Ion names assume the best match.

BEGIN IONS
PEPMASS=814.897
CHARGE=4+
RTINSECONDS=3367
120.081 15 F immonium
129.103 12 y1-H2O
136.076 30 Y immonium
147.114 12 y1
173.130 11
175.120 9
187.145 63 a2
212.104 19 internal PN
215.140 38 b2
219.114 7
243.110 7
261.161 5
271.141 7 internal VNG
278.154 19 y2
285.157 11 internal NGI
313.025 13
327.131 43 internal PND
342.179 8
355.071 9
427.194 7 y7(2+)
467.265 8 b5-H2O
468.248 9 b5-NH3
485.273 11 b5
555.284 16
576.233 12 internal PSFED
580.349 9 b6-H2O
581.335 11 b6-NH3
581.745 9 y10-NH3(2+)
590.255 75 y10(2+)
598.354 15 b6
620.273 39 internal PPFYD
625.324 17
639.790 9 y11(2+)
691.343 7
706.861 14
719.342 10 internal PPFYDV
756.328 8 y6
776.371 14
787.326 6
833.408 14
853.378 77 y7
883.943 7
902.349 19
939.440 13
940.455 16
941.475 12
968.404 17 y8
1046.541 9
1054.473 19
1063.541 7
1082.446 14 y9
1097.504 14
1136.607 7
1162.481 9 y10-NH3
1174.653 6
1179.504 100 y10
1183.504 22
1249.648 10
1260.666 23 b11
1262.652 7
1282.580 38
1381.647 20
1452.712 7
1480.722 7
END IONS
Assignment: TIVNGIVEDYRPPFYDVVPNDPSFEDMK
Conf.: 90%
Elemental formula: C148H218N34O47S; Calculated monoisotopic mass: 3255.5434 Da; Matched intensity: 65%; Bonds covered: 12 of 27; From protein: Activin receptor type-1-like (ACVRL1, P37023); Protein positions: 412-439; Measured neutral mass: 3255.559 Da; Order not shown by the fragments: T1-I2, V3-G5, V7-R11, P12-V17, S23-D26

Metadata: The biological source of the sample is Homo sapiens. Enzyme used for proteolysis: trypsin. The technique used to fragment the peptides was HCD.